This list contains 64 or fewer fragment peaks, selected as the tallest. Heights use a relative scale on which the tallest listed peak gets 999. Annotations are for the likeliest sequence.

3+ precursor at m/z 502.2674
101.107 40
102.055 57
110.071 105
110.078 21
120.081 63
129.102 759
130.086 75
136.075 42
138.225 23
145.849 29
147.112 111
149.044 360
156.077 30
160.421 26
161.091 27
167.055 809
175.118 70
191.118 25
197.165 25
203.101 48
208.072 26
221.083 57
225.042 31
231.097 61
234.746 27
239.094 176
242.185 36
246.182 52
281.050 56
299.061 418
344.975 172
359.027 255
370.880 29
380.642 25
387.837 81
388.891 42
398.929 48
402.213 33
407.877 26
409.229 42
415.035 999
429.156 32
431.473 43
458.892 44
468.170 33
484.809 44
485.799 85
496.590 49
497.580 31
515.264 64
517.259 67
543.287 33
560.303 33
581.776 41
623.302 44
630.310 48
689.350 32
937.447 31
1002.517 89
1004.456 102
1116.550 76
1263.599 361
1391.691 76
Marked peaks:
101.107 imm K
102.055 imm E
129.102 y1-H2O
130.086 y1-NH3
147.112 y1
242.185 b2
246.182 y2
409.229 y7²⁺
496.590 precursor-NH3³⁺
517.259 y9²⁺
543.287 y5-NH3
560.303 y5
581.776 y10²⁺
623.302 y11-H2O²⁺
630.310 b11²⁺
689.350 y6
1263.599 y11
1391.691 y12
Proposed sequence: LKTETDKENAEVK (99%)
Mods: none
Elemental formula: C63H109N17O25
Cleavages seen: 9 of 12
From protein: Kinectin (KTN1, Q86UP2)
Organism: Homo sapiens

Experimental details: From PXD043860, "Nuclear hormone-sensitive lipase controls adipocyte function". Organism of origin: Homo sapiens. Proteolysis: trypsin. Tandem mass spectra were obtained on Q Exactive. Peaks come from MaxQuant's processed lists, in which most multiply charged fragments are given as 1+.